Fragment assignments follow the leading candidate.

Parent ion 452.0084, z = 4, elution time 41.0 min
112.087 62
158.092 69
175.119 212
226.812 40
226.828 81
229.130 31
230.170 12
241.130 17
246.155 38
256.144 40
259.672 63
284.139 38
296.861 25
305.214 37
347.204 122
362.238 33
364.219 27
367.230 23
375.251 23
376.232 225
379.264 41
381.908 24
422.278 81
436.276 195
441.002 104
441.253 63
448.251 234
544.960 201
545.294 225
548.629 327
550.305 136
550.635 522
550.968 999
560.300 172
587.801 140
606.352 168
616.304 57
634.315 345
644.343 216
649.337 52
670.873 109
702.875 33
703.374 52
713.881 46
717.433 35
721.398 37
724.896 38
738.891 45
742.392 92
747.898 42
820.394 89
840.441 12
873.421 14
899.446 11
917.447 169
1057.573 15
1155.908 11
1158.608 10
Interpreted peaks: y6 = 634.315, y4 = 448.251, y11^2 = 644.343, y1 = 175.119, b5-17^2 = 436.276, y8 = 917.447, b8-17^2 = 606.352, y10^2 = 587.801, y3 = 347.204, b9-17^2 = 670.873, y7 = 820.394, y1-17 = 158.092, b2^2 = 259.672, R-17 immonium = 112.087, y6-18 = 616.304, y12-17^2 = 713.881, y2 = 246.155, b10-17^2 = 721.398, cleaved tag = 305.214, b1 = 362.238, y2-17 = 229.130, b5^3 = 296.861
Best hit: [+304.2071]-GRLTRPWGETTAR - secure, 99%
PTMs: a TMTpro tag on the N-terminus | Formula: C72[13C]7H130N24[15N]2O22 | Monoisotopic mass: 1804.0029 Da | Precursor error: +0.9 ppm | Cleavages seen: 10 of 12

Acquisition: Peptides were generated by digestion with trypsin. The spectra were recorded on Orbitrap Fusion Lumos.